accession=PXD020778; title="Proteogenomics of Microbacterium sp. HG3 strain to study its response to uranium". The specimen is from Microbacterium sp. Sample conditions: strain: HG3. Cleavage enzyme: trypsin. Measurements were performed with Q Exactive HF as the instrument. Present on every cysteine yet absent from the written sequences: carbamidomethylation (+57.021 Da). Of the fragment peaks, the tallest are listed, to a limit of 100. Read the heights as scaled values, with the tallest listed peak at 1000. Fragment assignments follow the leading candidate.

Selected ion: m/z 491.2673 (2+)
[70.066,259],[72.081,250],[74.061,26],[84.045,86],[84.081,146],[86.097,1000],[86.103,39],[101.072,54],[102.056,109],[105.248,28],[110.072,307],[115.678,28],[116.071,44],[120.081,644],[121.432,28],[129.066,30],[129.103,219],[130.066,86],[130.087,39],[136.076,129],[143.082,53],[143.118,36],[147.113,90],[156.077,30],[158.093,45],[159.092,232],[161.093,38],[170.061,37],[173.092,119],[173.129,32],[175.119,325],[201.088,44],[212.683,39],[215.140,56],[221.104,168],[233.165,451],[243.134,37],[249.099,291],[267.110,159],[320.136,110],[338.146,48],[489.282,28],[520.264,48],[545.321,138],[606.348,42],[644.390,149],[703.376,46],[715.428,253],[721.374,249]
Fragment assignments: 175.12 (y1) | 545.32 (y4) | 644.39 (y5) | 715.43 (y6) | 267.11 (b2) | 338.15 (b3) | 158.09 (y1-NH3) | 249.10 (b2-H2O) | 320.14 (b3-H2O) | 102.06 (a1) | 72.08 (immonium V) | 84.05 (immonium E-H2O) | 86.10 (immonium L/I) | 110.07 (immonium H) | 159.09 (immonium W)
Best match: EHAVWALR, probability 95%
Mods: none; Chemical formula: C45H68N14O11; Mass error: +0.9 ppm; Intensity explained: 50%; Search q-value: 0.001; Measured neutral mass: 980.520 Da; Order not shown by the fragments: E1-H2, W5-L7